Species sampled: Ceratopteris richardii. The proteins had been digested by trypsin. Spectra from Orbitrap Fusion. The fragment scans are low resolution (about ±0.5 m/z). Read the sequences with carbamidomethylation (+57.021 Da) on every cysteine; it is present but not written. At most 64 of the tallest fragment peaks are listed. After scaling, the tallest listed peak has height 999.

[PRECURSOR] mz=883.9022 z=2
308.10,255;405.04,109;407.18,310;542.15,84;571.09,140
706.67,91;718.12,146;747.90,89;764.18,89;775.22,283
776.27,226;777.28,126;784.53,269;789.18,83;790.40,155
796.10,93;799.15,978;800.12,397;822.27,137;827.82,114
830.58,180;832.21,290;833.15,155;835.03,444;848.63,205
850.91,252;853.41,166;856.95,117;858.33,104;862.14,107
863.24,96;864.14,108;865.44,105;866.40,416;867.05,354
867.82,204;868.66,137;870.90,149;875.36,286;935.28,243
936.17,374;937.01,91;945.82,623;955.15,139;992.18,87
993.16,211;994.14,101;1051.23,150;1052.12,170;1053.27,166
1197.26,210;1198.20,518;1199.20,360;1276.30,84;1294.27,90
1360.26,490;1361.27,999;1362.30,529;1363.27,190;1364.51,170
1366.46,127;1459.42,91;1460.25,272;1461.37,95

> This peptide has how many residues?
Residues: 15.

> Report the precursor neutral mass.
1765.790 Da [(m/z − 1.00728) × 2].

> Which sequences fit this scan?
VAHVYFDCPWSGSNK 0.99

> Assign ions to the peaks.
{"y4": 405.04, "y7": 775.22, "y8": 935.28, "y10": 1197.26, "y11": 1360.26, "y12": 1459.42, "y13 2+": 799.15, "b3": 308.10, "b4": 407.18, "b7": 832.21, "b8": 992.18, "a5": 542.15, "b7 M+1": 833.15}

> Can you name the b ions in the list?
b3, b4, b7 and b8.

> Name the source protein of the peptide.
Uncharacterized protein (KP509_22G019000, A0A8T2S419), residues 163 to 177 (other genes whose proteins hold it: 4).

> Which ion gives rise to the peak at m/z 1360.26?
For m/z 1360.26, the assignment is y11: the last 11 residues (YFDCPWSGSNK), charge 1+.